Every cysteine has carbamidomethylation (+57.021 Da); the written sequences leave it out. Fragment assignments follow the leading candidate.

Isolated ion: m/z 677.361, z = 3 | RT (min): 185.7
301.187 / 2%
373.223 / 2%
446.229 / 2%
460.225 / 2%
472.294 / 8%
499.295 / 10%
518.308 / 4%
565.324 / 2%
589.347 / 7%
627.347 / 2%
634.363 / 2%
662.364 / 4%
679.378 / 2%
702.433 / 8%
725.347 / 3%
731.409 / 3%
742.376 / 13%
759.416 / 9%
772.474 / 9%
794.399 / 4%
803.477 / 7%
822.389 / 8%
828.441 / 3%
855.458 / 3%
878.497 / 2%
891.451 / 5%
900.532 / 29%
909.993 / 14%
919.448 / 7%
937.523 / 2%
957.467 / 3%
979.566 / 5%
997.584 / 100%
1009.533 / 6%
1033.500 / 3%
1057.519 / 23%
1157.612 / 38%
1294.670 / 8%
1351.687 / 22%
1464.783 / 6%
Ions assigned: y9 997.584, y10 1157.612, y8 900.532, y12 1351.687, y17(2+) 909.993, y9(2+) 499.295, y11 1294.670, y6 702.433, y5 589.347, y7 803.477, y13 1464.783, y9-H2O 979.566, y4 518.308, b10-H2O 855.458, b11 1033.500, b8 679.378, internal PPTLAF 627.347
Peptide: GGPPSGLLGHCPPTLAFVPR
Confidence: 0.99
Species: Toxoplasma gondii | Precursor neutral mass: 2029.061 Da | Residues whose order the peaks leave open: G1-P3, P4-L7, F17-R20

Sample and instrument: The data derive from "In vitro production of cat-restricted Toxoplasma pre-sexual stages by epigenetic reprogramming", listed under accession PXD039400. Species in the dataset: Homo sapiens and Toxoplasma gondii RH. Sample details: strain: RH AP2XII-1 mAID / AP2XI-2 mAID; material: infected human foreskin fibroblast cells; genotype: AP2XII-1 and AP2XI-2 conditional double knockdown (auxin-inducible degron); treatment: indole-3-acetic acid (AP2 depletion); time: 48 h; medium: DMEM with 10% fetal bovine serum. The proteins underwent trypsin digestion. Tandem mass spectra were obtained on Q Exactive HF.